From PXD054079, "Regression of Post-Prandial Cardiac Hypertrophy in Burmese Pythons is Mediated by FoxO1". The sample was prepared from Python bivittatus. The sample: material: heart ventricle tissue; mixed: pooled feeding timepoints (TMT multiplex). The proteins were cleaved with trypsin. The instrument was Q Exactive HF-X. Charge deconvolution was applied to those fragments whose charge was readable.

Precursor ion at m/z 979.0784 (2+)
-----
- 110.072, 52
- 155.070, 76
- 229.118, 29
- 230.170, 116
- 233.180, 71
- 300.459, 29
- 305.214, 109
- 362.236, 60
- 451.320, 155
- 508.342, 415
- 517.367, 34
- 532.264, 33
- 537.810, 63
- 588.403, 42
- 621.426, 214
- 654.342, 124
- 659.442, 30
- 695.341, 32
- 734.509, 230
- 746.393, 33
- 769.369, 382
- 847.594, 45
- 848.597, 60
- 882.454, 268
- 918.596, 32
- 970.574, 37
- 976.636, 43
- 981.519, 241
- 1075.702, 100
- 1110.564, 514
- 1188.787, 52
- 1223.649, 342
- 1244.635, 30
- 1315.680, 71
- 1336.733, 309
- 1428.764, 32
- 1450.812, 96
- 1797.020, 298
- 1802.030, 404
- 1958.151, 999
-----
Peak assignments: 451.320 y1 +K[TMTpro]; 508.342 y2 +G; 621.426 y3 +L; 734.509 y4 +L; 847.594 y5 +I; 976.636 y6 +E; 1075.702 y7 +V; 1188.787 y8 +I; 362.236 b1 +[TMTpro]-G; 654.342 b3 +YE; 769.369 b4 +D; 882.454 b5 +I; 981.519 b6 +V; 1110.564 b7 +E; 1223.649 b8 +I; 1336.733 b9 +L; 970.574 prec-NH3++; 229.118 int. DI; 305.214 whole tag
What it could be: {"[TMTpro]-GYEDIVEILLGK[TMTpro]": "99%"}
Mods: a TMTpro tag on the N-terminus and a TMTpro tag on K12
Calculated mass: 1956.1429 Da
Mass error: -0.3 ppm
Taxon: Python bivittatus